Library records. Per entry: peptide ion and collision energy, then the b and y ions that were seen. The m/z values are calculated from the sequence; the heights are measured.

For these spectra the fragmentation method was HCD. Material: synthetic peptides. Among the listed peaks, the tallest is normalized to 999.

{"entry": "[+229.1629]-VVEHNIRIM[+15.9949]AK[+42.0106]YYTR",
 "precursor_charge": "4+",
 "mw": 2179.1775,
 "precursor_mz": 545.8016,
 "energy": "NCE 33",
 "masses": [175.119, 276.167, 301.650, 329.239, 347.708, 359.884, 404.729, 428.307, 439.230, 446.590, 461.271, 470.269, 526.971, 539.322, 541.952, 557.350, 602.293, 630.332, 669.382, 686.874, 694.409, 704.900, 743.895, 772.399, 789.953, 812.425, 843.436, 871.485],
 "heights": [130, 110, 40, 190, 470, 40, 240, 250, 390, 80, 40, 40, 120, 60, 230, 999, 639, 90, 60, 280, 50, 140, 539, 80, 90, 80, 60, 40],
 "label": ["y(1)", "y(2)", "y(4)++", "b(1)", "b(4)++", "b(7)+++", "b(5)++", "b(2)", "y(3)", "b(9)+++", "b(6)++", "b(10)+++", "b(11)+++", "b(7)++", "y(12)+++", "b(3)", "y(4)", "y(9)++", "b(9)++", "y(10)++", "b(4)", "b(10)++", "y(11)++", "y(5)", "b(11)++", "y(12)++", "y(6)", "b(12)++"]}

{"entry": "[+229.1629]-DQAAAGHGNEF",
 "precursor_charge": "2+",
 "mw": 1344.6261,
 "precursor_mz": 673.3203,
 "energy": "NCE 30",
 "masses": [295.129, 345.197, 409.172, 440.727, 466.193, 469.238, 473.256, 526.260, 544.293, 590.781, 603.252, 615.330, 660.274, 686.367, 731.311, 743.389, 802.348, 873.385, 880.447, 937.469, 1001.444],
 "heights": [20, 70, 10, 360, 20, 390, 40, 539, 80, 999, 110, 200, 80, 230, 50, 430, 20, 10, 150, 50, 10],
 "label": ["y(2)", "b(1)", "y(3)", "b(7)++", "y(4)", "b(8)++", "b(2)", "b(9)++", "b(3)", "b(10)++", "y(5)", "b(4)", "y(6)", "b(5)", "y(7)", "b(6)", "y(8)", "y(9)", "b(7)", "b(8)", "y(10)"]}

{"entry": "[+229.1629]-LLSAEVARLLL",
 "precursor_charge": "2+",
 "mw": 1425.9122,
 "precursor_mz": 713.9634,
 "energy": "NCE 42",
 "masses": [132.102, 343.254, 456.338, 535.332, 543.370, 585.408, 591.874, 614.407, 648.416, 684.477, 743.450, 813.519, 842.518, 884.556, 913.556, 971.588, 1084.672],
 "heights": [80, 999, 340, 440, 390, 150, 120, 300, 120, 280, 869, 130, 440, 120, 140, 519, 440],
 "label": ["y(1)", "b(1)", "b(2)", "b(8)++", "b(3)", "y(5)", "b(9)++", "b(4)", "b(10)++", "y(6)", "b(5)", "y(7)", "b(6)", "y(8)", "b(7)", "y(9)", "y(10)"]}

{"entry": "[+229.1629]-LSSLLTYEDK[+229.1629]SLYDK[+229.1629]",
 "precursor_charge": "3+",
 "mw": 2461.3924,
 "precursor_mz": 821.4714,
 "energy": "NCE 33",
 "masses": [343.254, 376.276, 430.286, 491.303, 517.318, 606.374, 630.402, 654.366, 663.887, 728.408, 743.486, 767.450, 804.966, 809.940, 844.534, 848.482, 854.482, 860.464, 905.024, 917.006, 973.548, 986.556, 1007.597, 1017.064, 1044.069, 1060.580, 1136.640, 1211.740, 1251.667],
 "heights": [230, 649, 80, 90, 80, 999, 150, 120, 190, 60, 140, 70, 150, 90, 80, 110, 100, 120, 60, 100, 40, 50, 30, 70, 330, 160, 40, 10, 130],
 "label": ["b(1)", "y(1)", "b(2)", "y(2)", "b(3)", "y(6)++", "b(4)", "y(3)", "y(7)++", "y(8)++", "b(5)", "y(4)", "b(10)++", "y(9)++", "b(6)", "b(11)++", "y(5)", "y(10)++", "b(12)++", "y(11)++", "y(12)++", "b(13)++", "b(7)", "y(13)++", "b(14)++", "y(14)++", "b(8)", "y(6)", "b(9)"]}

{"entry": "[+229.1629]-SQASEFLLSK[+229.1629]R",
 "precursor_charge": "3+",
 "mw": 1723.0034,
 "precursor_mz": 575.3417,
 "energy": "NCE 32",
 "masses": [175.119, 266.692, 310.208, 317.202, 366.750, 423.292, 445.261, 496.826, 516.298, 532.377, 561.348, 603.330, 604.864, 619.409, 640.382, 704.411, 732.373, 732.493, 775.453, 845.577, 879.441, 992.525, 1121.688, 1192.641, 1208.720, 1279.757],
 "heights": [450, 60, 60, 150, 60, 60, 80, 999, 100, 10, 230, 60, 70, 80, 150, 260, 839, 70, 490, 40, 490, 260, 20, 20, 20, 20],
 "label": ["y(1)", "y(2)++", "y(3)++", "b(1)", "y(4)++", "y(5)++", "b(2)", "y(6)++", "b(3)", "y(2)", "y(7)++", "b(4)", "y(8)++", "y(3)", "y(9)++", "y(10)++", "b(5)", "y(4)", "b(10)++", "y(5)", "b(6)", "b(7)", "y(7)", "b(9)", "y(8)", "y(9)"]}

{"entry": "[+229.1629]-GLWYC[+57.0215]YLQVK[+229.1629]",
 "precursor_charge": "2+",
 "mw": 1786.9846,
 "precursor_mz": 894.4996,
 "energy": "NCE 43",
 "masses": [287.192, 376.276, 400.276, 475.344, 586.355, 603.403, 716.487, 749.418, 879.550, 909.449, 1039.581, 1072.512, 1185.596, 1202.644, 1313.655],
 "heights": [849, 669, 999, 330, 659, 200, 100, 330, 70, 300, 80, 160, 40, 40, 60],
 "label": ["b(1)", "y(1)", "b(2)", "y(2)", "b(3)", "y(3)", "y(4)", "b(4)", "y(5)", "b(5)", "y(6)", "b(6)", "b(7)", "y(7)", "b(8)"]}

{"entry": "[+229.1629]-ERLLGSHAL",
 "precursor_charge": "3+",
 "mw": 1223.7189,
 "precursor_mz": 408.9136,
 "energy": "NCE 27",
 "masses": [132.102, 203.139, 258.161, 359.213, 399.755, 443.271, 484.251, 511.801, 547.319, 885.536],
 "heights": [110, 170, 30, 10, 20, 300, 20, 999, 140, 20],
 "label": ["y(1)", "y(2)", "b(2)++", "b(1)", "b(5)++", "b(6)++", "y(5)", "b(7)++", "b(8)++", "b(6)"]}

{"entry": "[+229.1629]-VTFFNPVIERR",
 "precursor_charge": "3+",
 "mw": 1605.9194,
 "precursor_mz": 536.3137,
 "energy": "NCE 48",
 "masses": [166.114, 175.119, 287.177, 329.239, 331.220, 336.711, 385.238, 430.286, 442.259, 460.263, 573.347, 577.355, 639.851, 672.415, 724.423, 769.468, 838.466],
 "heights": [230, 979, 20, 599, 100, 20, 150, 999, 30, 40, 80, 609, 10, 20, 190, 40, 140],
 "label": ["y(2)++", "y(1)", "y(4)++", "b(1)", "y(2)", "y(5)++", "y(6)++", "b(2)", "y(7)++", "y(3)", "y(4)", "b(3)", "y(10)++", "y(5)", "b(4)", "y(6)", "b(5)"]}

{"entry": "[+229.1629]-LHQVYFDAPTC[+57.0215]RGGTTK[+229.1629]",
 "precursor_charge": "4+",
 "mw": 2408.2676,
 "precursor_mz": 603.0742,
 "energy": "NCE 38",
 "masses": [240.660, 304.690, 343.254, 354.224, 376.276, 402.887, 435.755, 477.323, 480.313, 504.777, 555.300, 566.803, 578.371, 603.827, 608.372, 635.393, 639.345, 692.414, 696.859, 707.440, 770.393, 851.925, 870.503, 901.459, 965.488],
 "heights": [70, 999, 140, 380, 60, 50, 100, 20, 529, 30, 90, 50, 10, 759, 250, 20, 869, 70, 400, 130, 340, 330, 30, 60, 10],
 "label": ["b(2)++", "b(3)++", "b(1)", "b(4)++", "y(1)", "y(9)+++", "b(5)++", "y(2)", "b(2)", "y(7)++", "y(8)++", "b(7)++", "y(3)", "y(9)++", "b(3)", "y(4)", "y(10)++", "y(5)", "y(11)++", "b(4)", "y(12)++", "y(13)++", "b(5)", "y(14)++", "y(15)++"]}

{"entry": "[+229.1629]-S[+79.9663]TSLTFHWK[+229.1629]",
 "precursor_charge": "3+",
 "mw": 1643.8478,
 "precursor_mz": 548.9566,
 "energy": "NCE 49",
 "masses": [350.211, 376.276, 397.169, 562.355, 585.248, 699.414],
 "heights": [100, 999, 70, 899, 30, 80],
 "label": ["y(3)++", "y(1)", "b(1)", "y(2)", "b(3)", "y(3)"]}

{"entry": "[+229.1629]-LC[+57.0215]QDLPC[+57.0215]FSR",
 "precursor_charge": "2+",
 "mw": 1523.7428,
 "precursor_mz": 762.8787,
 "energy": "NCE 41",
 "masses": [175.119, 262.151, 343.254, 409.219, 503.285, 569.250, 631.344, 666.303, 746.370, 779.387, 859.455, 894.414, 1022.472, 1116.538, 1182.503],
 "heights": [240, 60, 240, 60, 140, 40, 70, 270, 999, 799, 310, 70, 60, 50, 150],
 "label": ["y(1)", "y(2)", "b(1)", "y(3)", "b(2)", "y(4)", "b(3)", "y(5)", "b(4)", "y(6)", "b(5)", "y(7)", "y(8)", "b(7)", "y(9)"]}